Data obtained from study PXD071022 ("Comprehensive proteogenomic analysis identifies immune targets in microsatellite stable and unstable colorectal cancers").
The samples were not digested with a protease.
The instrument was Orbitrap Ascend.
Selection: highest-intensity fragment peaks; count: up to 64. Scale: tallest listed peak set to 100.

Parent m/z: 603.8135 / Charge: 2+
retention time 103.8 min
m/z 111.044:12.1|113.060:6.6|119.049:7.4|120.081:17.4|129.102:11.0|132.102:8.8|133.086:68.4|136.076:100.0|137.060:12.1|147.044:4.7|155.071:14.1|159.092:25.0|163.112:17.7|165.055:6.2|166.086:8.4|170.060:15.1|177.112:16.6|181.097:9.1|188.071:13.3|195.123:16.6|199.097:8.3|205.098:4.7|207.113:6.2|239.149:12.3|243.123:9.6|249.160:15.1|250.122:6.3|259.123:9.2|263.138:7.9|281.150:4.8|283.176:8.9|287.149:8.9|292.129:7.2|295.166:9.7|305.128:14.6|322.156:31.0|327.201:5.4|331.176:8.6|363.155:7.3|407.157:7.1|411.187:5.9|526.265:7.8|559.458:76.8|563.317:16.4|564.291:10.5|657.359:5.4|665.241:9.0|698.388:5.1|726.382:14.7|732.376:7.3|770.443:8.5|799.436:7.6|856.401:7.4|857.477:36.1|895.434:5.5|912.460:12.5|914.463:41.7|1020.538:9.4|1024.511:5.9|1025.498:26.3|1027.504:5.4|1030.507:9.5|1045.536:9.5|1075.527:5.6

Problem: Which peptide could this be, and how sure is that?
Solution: {"WYSLKAYYL": "99%"}

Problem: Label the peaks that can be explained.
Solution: 132.102 (y1), 295.166 (y2), 657.359 (y5), 770.443 (y6), 857.477 (y7), 1020.538 (y8), 912.460 (b7), 1075.527 (b8), 732.376 (b6-NH3), 895.434 (b7-NH3), 322.156 (a2), 526.265 (KAYY internal), 136.076 (imm. Y), 159.092 (imm. W)

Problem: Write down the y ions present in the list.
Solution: y1, y2, y5, y6, y7 and y8.

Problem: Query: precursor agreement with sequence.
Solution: m/z (calc) = 603.8133; error = +0.3 ppm.

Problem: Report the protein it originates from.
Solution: ATP-binding cassette sub-family G member 1 (ABCG1, P45844), residues 492 to 500; the same sequence is also encoded elsewhere (other genes: 1).

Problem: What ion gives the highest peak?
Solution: The peak at m/z 136.076 is the ion imm. Y, which here means the immonium ion of tyrosine.